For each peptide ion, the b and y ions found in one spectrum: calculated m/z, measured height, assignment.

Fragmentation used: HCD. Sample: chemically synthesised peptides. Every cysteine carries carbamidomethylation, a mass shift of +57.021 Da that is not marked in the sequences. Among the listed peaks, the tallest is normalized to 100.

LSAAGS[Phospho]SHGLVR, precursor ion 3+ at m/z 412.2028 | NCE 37
175.12 : 59 (y1), 201.12 : 19 (b2), 274.19 : 17 (y2), 291.18 : 36 (y5 2+), 334.70 : 7 (y6 2+)
387.27 : 11 (y3), 444.29 : 100 (y4), 581.35 : 43 (y5), 668.38 : 19 (y6)

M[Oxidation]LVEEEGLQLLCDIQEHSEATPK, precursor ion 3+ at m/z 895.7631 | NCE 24
244.17 : 22 (y2), 261.13 : 74 (b2), 345.21 : 7 (y3), 360.20 : 100 (b3), 385.20 : 1 (y7 2+)
416.25 : 5 (y4), 489.24 : 17 (b4), 513.75 : 2 (y9 2+), 545.29 : 1 (y5), 570.29 : 3 (y10 2+)
618.28 : 10 (b5), 627.80 : 3 (y11 2+), 632.33 : 6 (y6), 707.82 : 11 (y12 2+), 747.32 : 9 (b6)
764.36 : 12 (y13 2+), 769.38 : 7 (y7), 804.34 : 3 (b7), 820.90 : 12 (y14 2+), 884.93 : 18 (y15 2+)
898.43 : 6 (y8), 917.43 : 5 (b8), 941.47 : 9 (y16 2+), 969.98 : 41 (y17 2+), 1026.49 : 8 (y9)
1027.48 : 5 (b17 2+), 1034.50 : 31 (y18 2+), 1045.49 : 5 (b9), 1099.03 : 36 (y19 2+), 1139.57 : 3 (y10)
1158.57 : 5 (b10), 1163.55 : 91 (y20 2+), 1213.08 : 66 (y21 2+), 1254.60 : 5 (y11), 1269.62 : 5 (y22 2+)
1271.66 : 2 (b11), 1414.63 : 9 (y12), 1527.71 : 5 (y13), 1640.79 : 2 (y14)

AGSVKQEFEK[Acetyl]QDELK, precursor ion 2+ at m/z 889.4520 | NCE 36
129.07 : 10 (b2), 147.11 : 65 (y1), 216.10 : 100 (b3), 260.20 : 50 (y2), 315.17 : 23 (b4)
389.24 : 11 (y3), 443.26 : 12 (b5), 504.27 : 51 (y4), 571.32 : 35 (b6), 632.33 : 35 (y5)
700.36 : 11 (b7), 802.43 : 55 (y6), 847.43 : 8 (b8), 931.47 : 44 (y7), 976.47 : 12 (b9)
1078.54 : 43 (y8), 1146.58 : 19 (b10), 1207.58 : 47 (y9), 1335.64 : 30 (y10), 1463.74 : 11 (y11)

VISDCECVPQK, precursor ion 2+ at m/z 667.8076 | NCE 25
147.11 : 3 (y1), 213.16 : 38 (b2), 275.17 : 1 (y2), 300.19 : 6 (b3), 372.22 : 61 (y3)
415.22 : 2 (b4), 460.70 : 7 (y7 2+), 471.29 : 4 (y4), 518.22 : 1 (y8 2+), 561.73 : 13 (y9 2+)
575.25 : 2 (b5), 618.27 : 9 (y10 2+), 631.32 : 7 (y5), 704.29 : 1 (b6), 760.37 : 7 (y6)
864.32 : 4 (b7), 920.40 : 10 (y7), 963.39 : 9 (b8), 1035.42 : 13 (y8), 1122.46 : 100 (y9)
1235.54 : 2 (y10)

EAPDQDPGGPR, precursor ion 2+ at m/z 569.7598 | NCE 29
201.09 : 3 (b2), 329.19 : 1 (y3), 386.21 : 1 (y4), 469.72 : 100 (y9 2+), 483.27 : 39 (y5)
505.24 : 4 (y10 2+), 598.29 : 8 (y6), 726.35 : 9 (y7), 841.38 : 11 (y8), 938.43 : 12 (y9)

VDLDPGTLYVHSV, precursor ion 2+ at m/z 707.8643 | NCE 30
205.12 : 2 (y2), 215.10 : 40 (b2), 328.19 : 12 (b3), 342.18 : 16 (y3), 441.25 : 7 (y4)
443.21 : 29 (b4), 486.76 : 43 (y9 2+), 540.27 : 1 (b5), 544.27 : 4 (y10 2+), 597.29 : 1 (b6)
604.31 : 11 (y5), 698.34 : 3 (b7), 717.39 : 7 (y6), 811.42 : 3 (b8), 818.44 : 5 (y7)
875.46 : 10 (y8), 972.51 : 100 (y9), 974.48 : 1 (b9), 1087.54 : 13 (y10), 1200.63 : 4 (y11)
1315.65 : 4 (y12)

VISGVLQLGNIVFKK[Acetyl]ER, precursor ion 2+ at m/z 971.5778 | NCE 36
175.12 : 23 (y1), 213.16 : 25 (b2), 357.21 : 44 (b4), 456.28 : 31 (b5), 474.27 : 8 (y3)
602.36 : 8 (y4), 743.94 : 8 (y12 2+), 749.43 : 28 (y5), 848.50 : 33 (y6), 1075.63 : 20 (y8)
1132.65 : 100 (y9), 1245.73 : 73 (y10), 1373.79 : 59 (y11), 1486.87 : 44 (y12), 1730.00 : 8 (y15)

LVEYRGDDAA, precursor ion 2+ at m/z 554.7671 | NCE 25
161.09 : 8 (y2), 213.16 : 40 (b2), 342.20 : 7 (b3), 448.69 : 3 (y8 2+), 474.72 : 9 (b8 2+)
498.23 : 6 (y9 2+), 510.24 : 16 (b9 2+), 604.27 : 3 (y6), 661.37 : 4 (b5), 767.33 : 16 (y7)
833.42 : 3 (b7), 896.37 : 100 (y8), 948.44 : 13 (b8), 995.44 : 13 (y9), 1019.48 : 8 (b9)

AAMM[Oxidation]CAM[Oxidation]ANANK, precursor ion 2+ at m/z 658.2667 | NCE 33
143.08 : 17 (b2), 147.11 : 19 (y1), 261.16 : 41 (y2), 274.12 : 49 (b3), 332.19 : 28 (y3)
421.16 : 19 (b4), 446.24 : 30 (y4), 448.19 : 7 (y8 2+), 517.27 : 40 (y5), 521.71 : 51 (y9 2+)
581.19 : 6 (b5), 587.23 : 42 (y10 2+), 622.75 : 4 (y11 2+), 652.23 : 7 (b6), 664.31 : 36 (y6)
735.35 : 46 (y7), 799.26 : 6 (b7), 870.30 : 5 (b8), 895.38 : 100 (y8), 984.34 : 3 (b9)
1042.41 : 37 (y9), 1173.45 : 7 (y10)